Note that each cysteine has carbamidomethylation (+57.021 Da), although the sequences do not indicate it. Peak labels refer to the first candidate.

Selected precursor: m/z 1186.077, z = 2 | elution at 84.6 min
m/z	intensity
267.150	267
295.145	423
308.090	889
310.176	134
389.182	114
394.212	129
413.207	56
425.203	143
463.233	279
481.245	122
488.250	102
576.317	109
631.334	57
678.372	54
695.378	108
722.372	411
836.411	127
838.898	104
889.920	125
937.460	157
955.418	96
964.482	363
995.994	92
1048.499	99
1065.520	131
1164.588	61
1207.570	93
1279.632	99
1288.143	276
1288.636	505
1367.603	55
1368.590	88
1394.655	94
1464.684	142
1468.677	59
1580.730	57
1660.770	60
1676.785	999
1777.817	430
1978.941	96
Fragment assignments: 1676.785: y15, 1288.636: b12-H2O, 1777.817: y16, 295.145: b2, 722.372: y6, 463.233: b4-H2O, 267.150: a2, 937.460: y8, 425.203: y3, 1464.684: y13, 310.176: y2, 1065.520: y9, 394.212: b3, 836.411: y7, 481.245: b4, 576.317: b5-H2O, 695.378: b6, 838.898: y15²⁺, 1279.632: y11, 1048.499: y9-NH3, 1207.570: b11, 1164.588: y10
First choice: FFVSITPDANDVQTNPTVDYK (0.99)
Share of listed intensity explained: 65% | Cleavages seen: 14 of 20 | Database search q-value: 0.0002 | Observed mass: 2370.139 Da | Residues whose order the peaks leave open: P7-D8, A9-N10, P16-V18, Y20-K21

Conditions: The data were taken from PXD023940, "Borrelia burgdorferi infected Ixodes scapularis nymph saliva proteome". Sample conditions: organism: Ixodes scapularis; material: saliva. The proteins were cleaved with trypsin. Instrument for these spectra: Q Exactive.